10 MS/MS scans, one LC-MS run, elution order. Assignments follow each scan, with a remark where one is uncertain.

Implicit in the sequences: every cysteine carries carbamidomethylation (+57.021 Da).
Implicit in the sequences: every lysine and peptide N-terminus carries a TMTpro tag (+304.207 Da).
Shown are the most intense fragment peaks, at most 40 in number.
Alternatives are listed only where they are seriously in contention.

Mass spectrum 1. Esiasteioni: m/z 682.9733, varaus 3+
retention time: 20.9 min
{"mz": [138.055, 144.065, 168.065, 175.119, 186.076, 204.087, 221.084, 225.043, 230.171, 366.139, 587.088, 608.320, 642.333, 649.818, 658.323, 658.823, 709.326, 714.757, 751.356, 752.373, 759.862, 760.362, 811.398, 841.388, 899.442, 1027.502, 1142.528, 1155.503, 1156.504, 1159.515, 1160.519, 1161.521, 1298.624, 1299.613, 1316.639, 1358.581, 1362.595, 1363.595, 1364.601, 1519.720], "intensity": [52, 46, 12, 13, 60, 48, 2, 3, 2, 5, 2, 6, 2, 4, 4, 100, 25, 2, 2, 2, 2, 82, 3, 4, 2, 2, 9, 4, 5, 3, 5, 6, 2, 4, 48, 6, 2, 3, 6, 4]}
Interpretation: STDGSFQDR and O-linked sugar of composition HexNAc2Hex2 (+730.264 Da), position not fixed by the fragments (good)
Interpreted peaks:
175.119: y1
709.326: y6
608.320: b3
752.373: b5
899.442: b6
1027.502: b7
1142.528: b8
138.055: HexNAc fragment
144.065: HexNAc fragment
168.065: HexNAc-2H2O
186.076: HexNAc-H2O
204.087: HexNAc
366.139: HexHexNAc
658.823: Y0^2+
760.362: Y1^2+
1316.639: Y0
1519.720: Y1

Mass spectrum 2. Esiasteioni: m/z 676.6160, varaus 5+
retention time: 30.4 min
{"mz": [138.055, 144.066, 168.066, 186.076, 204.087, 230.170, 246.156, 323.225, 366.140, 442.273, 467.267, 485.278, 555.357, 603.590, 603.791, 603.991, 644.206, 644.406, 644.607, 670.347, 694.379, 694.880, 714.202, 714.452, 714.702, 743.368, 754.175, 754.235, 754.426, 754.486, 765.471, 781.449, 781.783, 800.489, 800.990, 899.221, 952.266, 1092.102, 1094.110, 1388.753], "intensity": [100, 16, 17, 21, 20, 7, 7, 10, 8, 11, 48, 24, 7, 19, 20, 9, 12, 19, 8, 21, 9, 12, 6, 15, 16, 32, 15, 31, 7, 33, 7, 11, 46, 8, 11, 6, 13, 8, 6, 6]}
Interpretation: unidentified

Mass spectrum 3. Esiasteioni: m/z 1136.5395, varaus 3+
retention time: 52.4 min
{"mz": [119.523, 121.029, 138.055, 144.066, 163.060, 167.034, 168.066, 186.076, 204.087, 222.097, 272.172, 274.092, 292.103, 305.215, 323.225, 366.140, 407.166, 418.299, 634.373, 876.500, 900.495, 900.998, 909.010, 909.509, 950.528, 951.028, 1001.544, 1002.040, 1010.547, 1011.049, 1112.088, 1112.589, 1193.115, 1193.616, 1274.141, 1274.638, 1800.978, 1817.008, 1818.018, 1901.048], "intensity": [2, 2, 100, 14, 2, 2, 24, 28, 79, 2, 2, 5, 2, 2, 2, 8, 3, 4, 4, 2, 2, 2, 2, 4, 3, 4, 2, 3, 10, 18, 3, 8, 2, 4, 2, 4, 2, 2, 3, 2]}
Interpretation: ITDIEN(HexNAc4Hex3NeuAc1)GSLANIPR via the M+1 peak (good)
Interpreted peaks:
272.172: y2
418.299: b1
634.373: b3
876.500: b5
138.055: HexNAc fragment
144.066: HexNAc fragment
168.066: HexNAc-2H2O
186.076: HexNAc-H2O
204.087: HexNAc
274.092: NeuAc-H2O
292.103: NeuAc
366.140: HexHexNAc
909.010: Y0^2+
1010.547: Y1^2+
1112.088: Y2^2+
1193.115: Y3^2+
1274.141: Y4^2+
1817.008: Y0
305.215: cleaved tag
909.509: Y0^2+ 13C
1011.049: Y1^2+ 13C
1112.589: Y2^2+ 13C
1193.616: Y3^2+ 13C
1274.638: Y4^2+ 13C
1818.018: Y0 13C

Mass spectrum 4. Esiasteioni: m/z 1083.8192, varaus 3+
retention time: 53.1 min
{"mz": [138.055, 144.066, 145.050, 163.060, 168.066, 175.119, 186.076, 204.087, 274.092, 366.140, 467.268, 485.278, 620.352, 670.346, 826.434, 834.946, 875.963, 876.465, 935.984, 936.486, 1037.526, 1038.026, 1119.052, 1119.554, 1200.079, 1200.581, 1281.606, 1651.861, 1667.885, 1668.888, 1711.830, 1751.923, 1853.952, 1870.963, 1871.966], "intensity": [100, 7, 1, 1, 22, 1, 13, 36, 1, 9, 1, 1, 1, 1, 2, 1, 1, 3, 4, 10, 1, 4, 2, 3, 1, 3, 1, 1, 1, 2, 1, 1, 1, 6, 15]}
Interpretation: N(HexNAc3Hex6)NTVWEFANIR (good)
Interpreted peaks:
175.119: y1
620.352: y5
138.055: HexNAc fragment
144.066: HexNAc fragment
168.066: HexNAc-2H2O
186.076: HexNAc-H2O
204.087: HexNAc
366.140: HexHexNAc
935.984: Y1^2+
1037.526: Y2^2+
1667.885: Y0
1870.963: Y1
1668.888: Y0 13C

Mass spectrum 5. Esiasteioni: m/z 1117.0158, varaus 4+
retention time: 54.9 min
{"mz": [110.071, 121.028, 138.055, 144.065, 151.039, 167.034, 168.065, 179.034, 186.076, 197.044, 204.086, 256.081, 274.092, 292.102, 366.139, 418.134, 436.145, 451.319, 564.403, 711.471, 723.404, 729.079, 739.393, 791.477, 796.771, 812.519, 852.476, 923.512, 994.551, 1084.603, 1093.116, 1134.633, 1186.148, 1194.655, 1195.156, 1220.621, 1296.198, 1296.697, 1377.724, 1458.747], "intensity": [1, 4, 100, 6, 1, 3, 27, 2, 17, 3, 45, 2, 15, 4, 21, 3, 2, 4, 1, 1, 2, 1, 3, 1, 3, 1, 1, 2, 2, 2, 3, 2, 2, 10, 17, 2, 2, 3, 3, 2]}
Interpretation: TFADLAAHN(HexNAc5Hex6NeuAc1)QTFLK via the M+1 peak (good)
Interpreted peaks:
451.319: y1
564.403: y2
711.471: y3
812.519: y4
739.393: b4
852.476: b5
923.512: b6
994.551: b7
138.055: HexNAc fragment
144.065: HexNAc fragment
168.065: HexNAc-2H2O
186.076: HexNAc-H2O
204.086: HexNAc
274.092: NeuAc-H2O
292.102: NeuAc
366.139: HexHexNAc
729.079: Y0^3+
796.771: Y1^3+
1093.116: Y0^2+
1194.655: Y1^2+
1296.198: Y2^2+
110.071: imm. H
1195.156: Y1^2+ 13C
1296.697: Y2^2+ 13C

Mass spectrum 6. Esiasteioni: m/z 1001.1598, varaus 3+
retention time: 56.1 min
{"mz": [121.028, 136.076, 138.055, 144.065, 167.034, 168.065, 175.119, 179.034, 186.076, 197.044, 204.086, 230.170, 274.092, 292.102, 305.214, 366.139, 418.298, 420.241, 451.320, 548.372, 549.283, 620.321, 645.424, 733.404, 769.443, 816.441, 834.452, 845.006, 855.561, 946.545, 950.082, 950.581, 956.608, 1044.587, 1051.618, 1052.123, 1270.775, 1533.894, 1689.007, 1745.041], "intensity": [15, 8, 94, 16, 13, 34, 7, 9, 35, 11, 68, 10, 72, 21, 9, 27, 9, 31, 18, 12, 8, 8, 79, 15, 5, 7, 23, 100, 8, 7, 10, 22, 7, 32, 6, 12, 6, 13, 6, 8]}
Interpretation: DEAIT(O-HexNAc2Hex2NeuAc2)PLPPK (good)
Interpreted peaks:
451.320: y1
548.372: y2
645.424: y3
855.561: y5
956.608: y6
420.241: b1
549.283: b2
620.321: b3
733.404: b4
834.452: b5
1044.587: b7
816.441: b5-H2O
138.055: HexNAc fragment
144.065: HexNAc fragment
168.065: HexNAc-2H2O
186.076: HexNAc-H2O
204.086: HexNAc
274.092: NeuAc-H2O
292.102: NeuAc
366.139: HexHexNAc
845.006: Y0^2+
946.545: Y1^2+
1689.007: Y0
305.214: cleaved tag

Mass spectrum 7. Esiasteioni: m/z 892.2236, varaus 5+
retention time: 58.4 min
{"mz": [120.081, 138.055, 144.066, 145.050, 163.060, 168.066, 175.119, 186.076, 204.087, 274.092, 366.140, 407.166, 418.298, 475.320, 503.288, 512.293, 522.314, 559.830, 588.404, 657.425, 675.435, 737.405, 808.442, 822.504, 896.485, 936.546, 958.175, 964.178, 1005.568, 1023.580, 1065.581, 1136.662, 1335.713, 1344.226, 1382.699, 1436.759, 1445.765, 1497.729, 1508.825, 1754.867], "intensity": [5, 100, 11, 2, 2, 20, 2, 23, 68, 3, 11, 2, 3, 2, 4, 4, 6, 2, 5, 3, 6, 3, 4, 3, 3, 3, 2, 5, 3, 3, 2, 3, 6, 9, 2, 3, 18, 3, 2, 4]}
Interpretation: LGLSFNSISAVDNGSLANTPHLR carrying about 1769 Da of N-glycan of unsettled composition, taking the precursor as the M+1 isotope peak (good)
Interpreted peaks:
175.119: y1
522.314: y4
737.405: y6
808.442: y7
1065.581: y10
418.298: b1
475.320: b2
588.404: b3
675.435: b4
822.504: b5
936.546: b6
1023.580: b7
1136.662: b8
1508.825: b12
657.425: b4-H2O
1005.568: b7-H2O
138.055: HexNAc fragment
144.066: HexNAc fragment
168.066: HexNAc-2H2O
186.076: HexNAc-H2O
204.087: HexNAc
366.140: HexHexNAc
896.485: Y0^3+
964.178: Y1^3+
1344.226: Y0^2+
1445.765: Y1^2+
120.081: imm. F

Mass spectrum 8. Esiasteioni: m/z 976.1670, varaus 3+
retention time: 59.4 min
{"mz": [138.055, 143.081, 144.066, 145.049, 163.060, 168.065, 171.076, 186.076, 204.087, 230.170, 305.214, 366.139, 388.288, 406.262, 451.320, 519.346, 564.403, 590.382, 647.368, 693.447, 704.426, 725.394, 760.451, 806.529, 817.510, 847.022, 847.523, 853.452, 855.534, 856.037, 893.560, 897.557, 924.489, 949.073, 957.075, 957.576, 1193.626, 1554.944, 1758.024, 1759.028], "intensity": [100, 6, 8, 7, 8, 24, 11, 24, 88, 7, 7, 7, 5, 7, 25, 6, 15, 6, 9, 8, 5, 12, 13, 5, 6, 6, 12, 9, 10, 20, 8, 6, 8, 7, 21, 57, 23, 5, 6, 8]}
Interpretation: TLAN(HexNAc2Hex5)LSLELK (good)
Interpreted peaks:
451.320: y1
564.403: y2
693.447: y3
806.529: y4
893.560: y5
406.262: b1
519.346: b2
590.382: b3
704.426: b4
817.510: b5
138.055: HexNAc fragment
144.066: HexNAc fragment
168.065: HexNAc-2H2O
186.076: HexNAc-H2O
204.087: HexNAc
366.139: HexHexNAc
855.534: Y0^2+
957.075: Y1^2+
305.214: cleaved tag

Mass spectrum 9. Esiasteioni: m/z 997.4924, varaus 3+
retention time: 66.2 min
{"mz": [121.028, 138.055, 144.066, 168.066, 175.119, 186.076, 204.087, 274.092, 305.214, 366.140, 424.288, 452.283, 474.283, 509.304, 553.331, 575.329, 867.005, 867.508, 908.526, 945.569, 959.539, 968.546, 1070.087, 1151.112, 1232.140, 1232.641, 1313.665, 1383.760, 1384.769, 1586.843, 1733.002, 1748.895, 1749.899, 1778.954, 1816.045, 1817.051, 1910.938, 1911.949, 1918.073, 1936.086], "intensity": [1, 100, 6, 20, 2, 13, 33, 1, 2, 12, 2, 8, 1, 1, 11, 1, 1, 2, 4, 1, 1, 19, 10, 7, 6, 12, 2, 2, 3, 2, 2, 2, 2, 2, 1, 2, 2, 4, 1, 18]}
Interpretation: FTPPVVN(HexNAc3Hex4)VTWLR (good)
Interpreted peaks:
175.119: y1
474.283: y3
575.329: y4
452.283: b1
553.331: b2
945.569: b6
424.288: a1
138.055: HexNAc fragment
144.066: HexNAc fragment
168.066: HexNAc-2H2O
186.076: HexNAc-H2O
204.087: HexNAc
366.140: HexHexNAc
867.005: Y0^2+
968.546: Y1^2+
1070.087: Y2^2+
1151.112: Y3^2+
1232.140: Y4^2+
1733.002: Y0
1936.086: Y1
509.304: internal PVVNV
305.214: cleaved tag
867.508: Y0^2+ 13C
1232.641: Y4^2+ 13C

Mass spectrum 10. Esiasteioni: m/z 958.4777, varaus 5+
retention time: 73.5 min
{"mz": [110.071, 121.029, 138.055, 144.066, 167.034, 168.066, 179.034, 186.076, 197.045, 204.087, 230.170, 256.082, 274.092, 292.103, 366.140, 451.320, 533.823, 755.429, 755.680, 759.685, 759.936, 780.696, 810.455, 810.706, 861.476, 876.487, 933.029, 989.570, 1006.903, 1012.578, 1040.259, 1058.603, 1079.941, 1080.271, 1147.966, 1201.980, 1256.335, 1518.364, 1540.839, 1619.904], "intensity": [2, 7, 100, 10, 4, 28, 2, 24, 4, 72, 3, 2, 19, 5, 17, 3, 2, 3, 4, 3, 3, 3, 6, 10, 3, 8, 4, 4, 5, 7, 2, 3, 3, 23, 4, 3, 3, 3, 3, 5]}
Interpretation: VDKDLQSLEDILHQVEN(HexNAc4Hex4NeuAc1)K via the M+1 peak (good)
Interpreted peaks:
451.320: y1
533.823: b4^2+
876.487: b10^2+
933.029: b11^2+
989.570: b12^2+
1619.904: b9-NH3
810.455: b9-NH3^2+
138.055: HexNAc fragment
144.066: HexNAc fragment
168.066: HexNAc-2H2O
186.076: HexNAc-H2O
204.087: HexNAc
274.092: NeuAc-H2O
292.103: NeuAc
366.140: HexHexNAc
759.685: Y0^4+
1012.578: Y0^3+
1080.271: Y1^3+
1147.966: Y2^3+
1201.980: Y3^3+
1518.364: Y0^2+
110.071: imm. H
759.936: Y0^4+ 13C

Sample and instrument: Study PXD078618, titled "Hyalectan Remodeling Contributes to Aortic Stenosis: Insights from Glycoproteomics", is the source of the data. The sample comes from Homo sapiens. Glycoproteomic profiling of human aortic valve leaflets to study extracellular matrix and proteoglycan (hyalectan) remodeling in calcific aortic valve disease. Control valves from transplant donors were compared with noncalcified and calcified regions of diseased valves, multiplexed by TMTpro labelling with a pooled reference channel. Sample details: material: aortic valve leaflet; extract: guanidine HCl extract, glycopeptide enriched (HILIC-Z); multiplexed groups: control valve, noncalcified and calcified regions of diseased valve, pooled reference. Cleavage enzyme: trypsin. Fragmentation: HCD; instrument: Orbitrap Ascend.